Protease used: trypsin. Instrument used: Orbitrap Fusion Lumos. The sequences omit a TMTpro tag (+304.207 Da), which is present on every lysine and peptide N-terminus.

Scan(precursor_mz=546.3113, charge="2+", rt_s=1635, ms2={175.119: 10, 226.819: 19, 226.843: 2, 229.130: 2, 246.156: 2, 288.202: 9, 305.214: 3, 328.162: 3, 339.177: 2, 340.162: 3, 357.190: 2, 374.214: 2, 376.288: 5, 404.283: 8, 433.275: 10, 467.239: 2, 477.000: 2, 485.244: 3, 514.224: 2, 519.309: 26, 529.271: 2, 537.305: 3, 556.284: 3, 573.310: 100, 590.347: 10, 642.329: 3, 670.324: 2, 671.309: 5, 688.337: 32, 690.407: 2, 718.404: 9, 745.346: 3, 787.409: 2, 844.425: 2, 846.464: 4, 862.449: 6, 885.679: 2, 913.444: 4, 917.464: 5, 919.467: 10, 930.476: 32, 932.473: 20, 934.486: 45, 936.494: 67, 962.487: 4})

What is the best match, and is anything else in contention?
VN[Deamidated]AQQAR 99%

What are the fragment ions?
175.12  y1
246.16  y2
374.21  y3
573.31  y5
688.34  y6
404.28  b1
519.31  b2
590.35  b3
718.40  b4
846.46  b5
229.13  y2-NH3
357.19  y3-NH3
485.24  y4-NH3
556.28  y5-NH3
671.31  y6-NH3
376.29  a1
690.41  a4
537.31  precursor-H2O^2+
328.16  internal AQQ
305.21  intact tag

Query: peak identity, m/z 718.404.
m/z 718.404 is identified as b4, representing the first 4 residues (VNAQ), charge 1+.

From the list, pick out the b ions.
b1, b2, b3, b4 and b5.

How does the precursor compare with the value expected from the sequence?
The error is +2.3 ppm relative to the theoretical m/z of 546.3101.